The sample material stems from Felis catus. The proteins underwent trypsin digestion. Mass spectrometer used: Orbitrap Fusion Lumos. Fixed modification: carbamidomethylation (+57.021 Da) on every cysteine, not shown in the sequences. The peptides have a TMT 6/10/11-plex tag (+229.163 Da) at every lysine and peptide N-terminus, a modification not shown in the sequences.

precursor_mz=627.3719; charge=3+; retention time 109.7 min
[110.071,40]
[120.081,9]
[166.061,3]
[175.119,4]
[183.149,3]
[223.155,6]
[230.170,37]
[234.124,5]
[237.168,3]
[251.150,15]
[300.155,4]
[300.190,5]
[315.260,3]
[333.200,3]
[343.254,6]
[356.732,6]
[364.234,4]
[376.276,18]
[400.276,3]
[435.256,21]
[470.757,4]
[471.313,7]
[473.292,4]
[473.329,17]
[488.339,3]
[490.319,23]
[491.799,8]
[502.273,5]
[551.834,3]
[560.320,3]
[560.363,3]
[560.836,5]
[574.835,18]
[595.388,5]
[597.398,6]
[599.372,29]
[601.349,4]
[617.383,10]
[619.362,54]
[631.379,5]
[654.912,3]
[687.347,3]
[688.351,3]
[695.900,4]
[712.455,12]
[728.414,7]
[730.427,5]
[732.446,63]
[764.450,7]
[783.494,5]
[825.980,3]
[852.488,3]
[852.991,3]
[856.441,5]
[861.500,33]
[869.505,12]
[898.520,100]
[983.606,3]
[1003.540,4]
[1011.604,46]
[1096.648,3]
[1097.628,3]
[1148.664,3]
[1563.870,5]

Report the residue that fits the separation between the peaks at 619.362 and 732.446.
The distance between the peaks is 113.084, which fits the residue mass of leucine or isoleucine (L/I), 113.084.

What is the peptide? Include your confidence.
LGAQLADLHLENK
Conf.: very high
Other possibilities: none found

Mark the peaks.
  110.071 immonium H
  223.155 internal LH-CO
  230.170 whole tag
  251.150 internal LH
  300.155 internal LAD
  315.260 a1
  343.254 b1
  364.234 internal LHL
  376.276 y1
  400.276 b2
  435.256 y5(2+)
  471.313 b3
  473.292 y2-NH3
  490.319 y2
  491.799 y6(2+)
  574.835 b9(2+)
  599.372 b4
  601.349 y3-H2O
  619.362 y3
  631.379 b10(2+)
  695.900 b11(2+)
  712.455 b5
  732.446 y4
  783.494 b6
  869.505 y5
  898.520 b7
  983.606 a8
  1011.604 b8
  1148.664 b9

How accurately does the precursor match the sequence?
Since the calculated m/z is 627.3717, the error works out to +0.3 ppm.

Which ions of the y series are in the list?
y1, y2, y3, y4, y5 and y6.

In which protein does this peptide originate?
protein-ribulosamine 3-kinase (FN3KRP, A0ABI7WIG1), residues 103 to 115.

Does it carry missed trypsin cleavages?
None.